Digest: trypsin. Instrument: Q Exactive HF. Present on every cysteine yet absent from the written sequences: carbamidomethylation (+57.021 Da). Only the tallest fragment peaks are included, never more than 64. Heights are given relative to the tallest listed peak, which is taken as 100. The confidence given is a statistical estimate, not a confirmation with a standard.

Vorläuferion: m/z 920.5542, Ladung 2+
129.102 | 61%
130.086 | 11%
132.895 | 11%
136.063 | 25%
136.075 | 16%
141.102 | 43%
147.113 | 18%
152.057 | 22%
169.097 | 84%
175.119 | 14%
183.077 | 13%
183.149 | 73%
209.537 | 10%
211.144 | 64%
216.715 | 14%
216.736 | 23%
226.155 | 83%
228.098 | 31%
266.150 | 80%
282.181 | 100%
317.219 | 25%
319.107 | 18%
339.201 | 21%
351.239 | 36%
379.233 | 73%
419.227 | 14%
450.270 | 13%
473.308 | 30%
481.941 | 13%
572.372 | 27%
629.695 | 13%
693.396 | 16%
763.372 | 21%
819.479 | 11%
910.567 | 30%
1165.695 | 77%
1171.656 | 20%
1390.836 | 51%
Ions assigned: 129.102 y1-H2O; 130.086 y1-NH3; 141.102 a2; 147.113 y1; 169.097 b2; 183.149 internal PL-CO; 211.144 internal PL; 226.155 internal PK; 266.150 b3; 282.181 internal APL; 317.219 y3; 339.201 internal PLQ; 351.239 a4; 379.233 b4; 450.270 b5; 473.308 y5; 572.372 y6; 910.567 y9; 1165.695 y12; 1390.836 y14
Possible identities:
1. (+26)-AAPLAPKPGTPLQVGVGLK [0.90]
Modifications: an acetaldehyde adduct on the N-terminus
Share of listed intensity explained: 77%
Cleavages seen: 10 of 18
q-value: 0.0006
Neutral mass: 1839.094 Da